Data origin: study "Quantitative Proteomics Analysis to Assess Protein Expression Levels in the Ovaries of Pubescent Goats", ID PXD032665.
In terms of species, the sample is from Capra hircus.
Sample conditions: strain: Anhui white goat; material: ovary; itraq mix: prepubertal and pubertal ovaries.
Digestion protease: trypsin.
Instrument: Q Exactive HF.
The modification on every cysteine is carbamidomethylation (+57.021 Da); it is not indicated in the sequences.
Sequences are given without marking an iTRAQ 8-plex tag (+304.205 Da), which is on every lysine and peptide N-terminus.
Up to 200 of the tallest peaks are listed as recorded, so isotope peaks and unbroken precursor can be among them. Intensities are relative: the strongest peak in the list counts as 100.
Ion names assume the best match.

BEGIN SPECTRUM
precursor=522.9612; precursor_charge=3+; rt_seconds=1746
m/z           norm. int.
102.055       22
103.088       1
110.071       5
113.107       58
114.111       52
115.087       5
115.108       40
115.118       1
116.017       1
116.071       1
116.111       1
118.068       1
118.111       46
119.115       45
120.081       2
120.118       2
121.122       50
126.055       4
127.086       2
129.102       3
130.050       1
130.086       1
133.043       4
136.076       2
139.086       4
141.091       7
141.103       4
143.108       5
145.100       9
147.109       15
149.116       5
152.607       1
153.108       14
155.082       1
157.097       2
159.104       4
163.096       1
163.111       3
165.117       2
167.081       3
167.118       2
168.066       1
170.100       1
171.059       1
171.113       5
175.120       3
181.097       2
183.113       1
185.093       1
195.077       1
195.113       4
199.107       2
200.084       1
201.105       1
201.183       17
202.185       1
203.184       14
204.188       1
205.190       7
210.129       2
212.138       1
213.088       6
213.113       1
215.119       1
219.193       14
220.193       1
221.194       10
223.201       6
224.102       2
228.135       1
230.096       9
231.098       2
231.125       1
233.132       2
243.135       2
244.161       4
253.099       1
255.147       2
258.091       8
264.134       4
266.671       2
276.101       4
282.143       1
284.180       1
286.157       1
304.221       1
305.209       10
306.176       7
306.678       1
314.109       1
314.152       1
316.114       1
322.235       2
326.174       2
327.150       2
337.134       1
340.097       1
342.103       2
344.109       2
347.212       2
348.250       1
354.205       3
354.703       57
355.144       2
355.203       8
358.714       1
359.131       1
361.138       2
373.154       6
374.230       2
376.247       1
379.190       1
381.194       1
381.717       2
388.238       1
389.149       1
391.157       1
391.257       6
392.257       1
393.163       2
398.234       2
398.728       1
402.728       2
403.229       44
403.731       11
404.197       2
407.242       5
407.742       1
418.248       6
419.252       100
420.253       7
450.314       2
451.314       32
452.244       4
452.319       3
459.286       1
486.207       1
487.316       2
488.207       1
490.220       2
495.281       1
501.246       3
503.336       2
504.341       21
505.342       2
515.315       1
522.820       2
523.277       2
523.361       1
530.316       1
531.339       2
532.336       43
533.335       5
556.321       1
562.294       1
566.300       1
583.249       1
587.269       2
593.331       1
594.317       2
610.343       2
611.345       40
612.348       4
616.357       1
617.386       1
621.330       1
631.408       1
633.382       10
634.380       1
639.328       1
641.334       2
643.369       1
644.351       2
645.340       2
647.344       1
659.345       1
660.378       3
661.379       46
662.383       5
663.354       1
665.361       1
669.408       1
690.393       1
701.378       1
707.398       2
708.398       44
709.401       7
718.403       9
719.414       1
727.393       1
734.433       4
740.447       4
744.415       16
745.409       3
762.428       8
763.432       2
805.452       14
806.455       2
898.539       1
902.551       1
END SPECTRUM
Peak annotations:
immonium E	102.055
reporter	113.107
reporter	114.111
reporter	115.108
reporter	115.118
reporter	116.111
reporter	118.111
reporter	119.115
reporter	120.118
reporter	121.122
immonium C(cam)	133.043
int PP-CO	167.118
int TP-CO	171.113
int TP-H2O	181.097
int PP	195.113
int TP	199.107
int PC-CO	230.096
int ET	231.098
int LE	243.135
int PC	258.091
cleaved tag	305.209
y2++	306.176
y2++ iso1	306.678
y3++	354.703
int PPC	355.144
y3++ iso1	355.203
a1	391.257
a1 iso1	392.257
y4++	403.229
y4++ iso1	403.731
b1	419.252
b1 iso1	420.253
y1	451.314
y1 iso1	452.319
a2	504.341
a2 iso1	505.342
b2-NH3	515.315
b2	532.336
b2 iso1	533.335
y7-NH3++	566.300
y2-H2O	593.331
y2-NH3	594.317
y2	611.345
y2 iso1	612.348
a3	633.382
a3 iso1	634.380
b3-H2O	643.369
b3-NH3	644.351
b3	661.379
b3 iso1	662.383
y3	708.398
y3 iso1	709.401
a4	734.433
b4-H2O	744.415
b4	762.428
b4 iso1	763.432
y4	805.452
y4 iso1	806.455
Peptide: NLETPPCK
Confidence: high, 99%
Other possibilities: none
Modified residues: only the fixed ones; Formula: C54[13C]14H115N17[15N]2O20S; Calculated mass: 1565.8697 Da; Mass error: -5.0 ppm; Intensity explained: 72%; Bonds covered: 7 of 7; Observed mass: 1565.862 Da; Order not shown by the fragments: none